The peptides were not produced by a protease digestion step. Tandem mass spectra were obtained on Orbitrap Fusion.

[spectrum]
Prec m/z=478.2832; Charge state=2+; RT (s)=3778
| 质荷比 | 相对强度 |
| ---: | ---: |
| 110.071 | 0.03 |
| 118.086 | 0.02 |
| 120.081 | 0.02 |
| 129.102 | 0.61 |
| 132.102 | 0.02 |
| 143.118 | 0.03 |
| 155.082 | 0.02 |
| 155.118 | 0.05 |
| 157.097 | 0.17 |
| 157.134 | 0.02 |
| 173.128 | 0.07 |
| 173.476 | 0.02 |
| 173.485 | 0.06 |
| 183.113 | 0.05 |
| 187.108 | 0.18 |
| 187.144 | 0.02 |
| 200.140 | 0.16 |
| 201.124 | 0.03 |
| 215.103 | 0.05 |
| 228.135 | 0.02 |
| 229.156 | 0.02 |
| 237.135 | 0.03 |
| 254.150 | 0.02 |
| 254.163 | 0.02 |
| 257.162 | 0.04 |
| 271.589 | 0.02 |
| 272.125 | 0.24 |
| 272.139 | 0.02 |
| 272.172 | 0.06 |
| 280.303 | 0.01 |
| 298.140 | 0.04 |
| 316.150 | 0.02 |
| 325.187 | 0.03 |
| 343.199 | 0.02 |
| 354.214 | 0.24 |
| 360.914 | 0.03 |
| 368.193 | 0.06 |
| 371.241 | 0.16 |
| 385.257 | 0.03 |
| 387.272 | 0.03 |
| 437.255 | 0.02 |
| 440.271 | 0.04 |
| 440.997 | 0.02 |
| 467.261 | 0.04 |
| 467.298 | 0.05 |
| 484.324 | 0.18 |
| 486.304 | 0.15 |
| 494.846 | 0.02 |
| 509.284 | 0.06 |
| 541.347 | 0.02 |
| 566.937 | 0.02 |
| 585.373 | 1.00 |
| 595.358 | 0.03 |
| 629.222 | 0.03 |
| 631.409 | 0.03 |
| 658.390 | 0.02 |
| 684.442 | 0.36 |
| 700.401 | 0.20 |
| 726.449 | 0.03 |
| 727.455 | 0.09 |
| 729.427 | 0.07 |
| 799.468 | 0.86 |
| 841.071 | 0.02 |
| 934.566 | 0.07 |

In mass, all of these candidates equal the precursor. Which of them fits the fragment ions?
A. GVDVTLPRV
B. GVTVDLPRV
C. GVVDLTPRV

A, which is GVDVTLPRV. Matching b and y ions: 8 for A, 5 for B and 6 for C.

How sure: very high, 99%
Matched peaks:
118.086	y1
129.102	a2
157.097	b2
173.128	int. VT-CO
183.113	int. VT-H2O
187.108	int. VD-CO
201.124	int. VT
215.103	int. VD
254.163	int. PR
257.162	y2-NH3
272.125	b3
298.140	int. DVT-H2O
316.150	int. DVT
354.214	y3-NH3
371.241	y3
467.298	y4-NH3
484.324	y4
585.373	y5
684.442	y6
799.468	y7